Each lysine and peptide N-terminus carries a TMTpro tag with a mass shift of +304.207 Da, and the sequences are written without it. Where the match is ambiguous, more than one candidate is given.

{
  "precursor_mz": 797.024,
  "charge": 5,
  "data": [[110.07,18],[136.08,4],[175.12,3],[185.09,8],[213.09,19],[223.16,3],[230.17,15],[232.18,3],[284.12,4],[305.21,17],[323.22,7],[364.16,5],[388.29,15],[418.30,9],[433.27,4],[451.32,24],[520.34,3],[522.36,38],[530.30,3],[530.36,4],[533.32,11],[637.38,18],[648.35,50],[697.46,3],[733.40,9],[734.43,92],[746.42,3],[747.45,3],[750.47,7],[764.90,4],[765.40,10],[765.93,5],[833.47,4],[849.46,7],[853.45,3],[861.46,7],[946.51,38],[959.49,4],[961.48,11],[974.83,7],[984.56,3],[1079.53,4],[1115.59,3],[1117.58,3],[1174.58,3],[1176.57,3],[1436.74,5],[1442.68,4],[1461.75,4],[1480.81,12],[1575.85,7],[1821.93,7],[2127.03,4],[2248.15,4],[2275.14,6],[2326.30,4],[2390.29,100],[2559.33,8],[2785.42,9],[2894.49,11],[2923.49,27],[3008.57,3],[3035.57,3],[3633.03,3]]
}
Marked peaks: 451.32 y1 | 522.36 y2 | 637.38 y3 | 734.43 y4 | 849.46 y5 | 946.51 y6 | 530.30 y7²⁺ | 418.30 b1 | 533.32 b2 | 648.35 b3 | 961.48 b6 | 1480.81 b8 | 1821.93 b11 | 2127.03 b13 | 2559.33 b14 | 2785.42 b16 | 1461.75 b17²⁺ | 974.83 b17³⁺ | 3035.57 b18 | 185.09 internal-DP-CO | 213.09 internal-DP | 284.12 internal-PDA | 364.16 internal-PEH | 520.34 internal-SK | 530.36 internal-KP | 833.47 internal-PTDSK | 1079.53 internal-PEDW(kyn)DK | 110.07 immonium H | 305.21 intact tag
Sequences that fit:
  IDDPTDSKPEDW(kyn)DKPEHIPDPDAK - good
PTMs: oxidation to kynurenine on W12
Formula: C151[13C]28H278N34[15N]8O58
Bonds covered: 16 of 23
From protein: Calreticulin (Calr, P14211)
Precursor neutral mass: 3980.084 Da

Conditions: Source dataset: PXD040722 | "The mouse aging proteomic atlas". Organism(s): Mus musculus. Sample conditions: strain: C57BL/6J; genotype: wild type; mixed in run: ages 6, 15, 24 and 30 months. The protein sample was treated with trypsin for digestion. Instrument | Orbitrap Fusion Lumos.